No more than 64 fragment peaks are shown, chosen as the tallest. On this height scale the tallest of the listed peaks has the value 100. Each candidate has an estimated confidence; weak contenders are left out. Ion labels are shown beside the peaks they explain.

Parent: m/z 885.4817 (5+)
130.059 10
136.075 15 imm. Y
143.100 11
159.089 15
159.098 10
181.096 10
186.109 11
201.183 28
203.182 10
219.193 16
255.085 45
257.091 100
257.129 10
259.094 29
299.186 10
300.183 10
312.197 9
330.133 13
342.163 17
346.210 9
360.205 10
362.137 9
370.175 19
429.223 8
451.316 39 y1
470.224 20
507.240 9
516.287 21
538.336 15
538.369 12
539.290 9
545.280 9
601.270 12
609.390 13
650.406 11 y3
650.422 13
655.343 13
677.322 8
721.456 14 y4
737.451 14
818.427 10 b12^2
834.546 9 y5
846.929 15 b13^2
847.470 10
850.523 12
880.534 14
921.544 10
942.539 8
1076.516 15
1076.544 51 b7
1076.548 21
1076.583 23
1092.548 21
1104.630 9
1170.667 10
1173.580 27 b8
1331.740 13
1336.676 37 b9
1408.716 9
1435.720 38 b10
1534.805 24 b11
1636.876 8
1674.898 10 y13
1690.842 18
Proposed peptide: [+304.2054]-RPASNMDPYVVTGLLAETTLLW[+15.9949]EPTLEAEALAAQK[+304.2054]
Estimated confidence: moderate, 80%
Other possibilities: [+304.2054]-RPASNMDPYVVTGLLAETTLLWEP[+15.9949]TLEAEALAAQK[+304.2054], very low, 5%
Measured neutral mass: 4422.372 Da

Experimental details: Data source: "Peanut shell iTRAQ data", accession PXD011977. The sample material stems from Arachis hypogaea. Sample conditions: run type: fraction series; material: shell; extract: high-pH reversed-phase peptide fraction; itraq channels: mixed treatment conditions. Protein cleavage by trypsin. Acquired on TripleTOF 5600.